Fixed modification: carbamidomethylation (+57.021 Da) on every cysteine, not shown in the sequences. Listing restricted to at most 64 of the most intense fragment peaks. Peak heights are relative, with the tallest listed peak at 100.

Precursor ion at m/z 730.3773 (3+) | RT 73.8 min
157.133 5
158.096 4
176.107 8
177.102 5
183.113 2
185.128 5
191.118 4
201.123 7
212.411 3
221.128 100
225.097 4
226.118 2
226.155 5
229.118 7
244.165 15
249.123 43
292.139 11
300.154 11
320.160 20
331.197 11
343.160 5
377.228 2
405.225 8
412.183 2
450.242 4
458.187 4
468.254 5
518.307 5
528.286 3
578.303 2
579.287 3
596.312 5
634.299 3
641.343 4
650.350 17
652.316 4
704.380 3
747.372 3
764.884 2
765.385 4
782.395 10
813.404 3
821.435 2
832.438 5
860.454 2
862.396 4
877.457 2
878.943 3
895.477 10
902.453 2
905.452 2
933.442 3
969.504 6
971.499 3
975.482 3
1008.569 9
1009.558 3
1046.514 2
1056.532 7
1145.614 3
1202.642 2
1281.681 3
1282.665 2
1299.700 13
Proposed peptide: TFALDLNDPGHILWQHSPK - 99%
Monoisotopic mass: 2188.1065 Da; Bonds covered: 15 of 18; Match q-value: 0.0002; Precursor neutral mass: 2188.110 Da; Residues the ladder does not order: T1-F2, N7-D8, P18-K19
Ion assignments: 157.13: internal AL-CO, 185.13: internal AL, 201.12: internal LD-CO, 221.13: a2, 225.10: internal HS, 226.12: y4-NH3++, 226.16: y2-H2O, 229.12: internal LD, 244.17: y2, 249.12: b2, 292.14: internal PGH, 300.15: internal ALD, 320.16: b3, 331.20: y3, 343.16: internal DLN, 405.23: internal PGHI, 450.24: y4-H2O, 458.19: internal DLND, 468.25: y4, 518.31: internal PGHIL, 578.30: y5-H2O, 579.29: y5-NH3, 596.31: y5, 641.34: y11-H2O++, 650.35: y11++, 764.88: y13++, 782.40: y6, 821.44: y14++, 877.46: y7-H2O, 878.94: y15++, 895.48: y7, 1008.57: y8, 1145.61: y9, 1202.64: y10, 1281.68: y11-H2O, 1282.67: y11-NH3, 1299.70: y11

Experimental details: The sample was obtained from Hyphomicrobium sp. MC8b. Experimental condition: strain: MC8b; material: cells; medium: mineral minimal medium; time: exponential phase; genome: PRJEB40967. Digest: trypsin. Instrument = Q Exactive HF.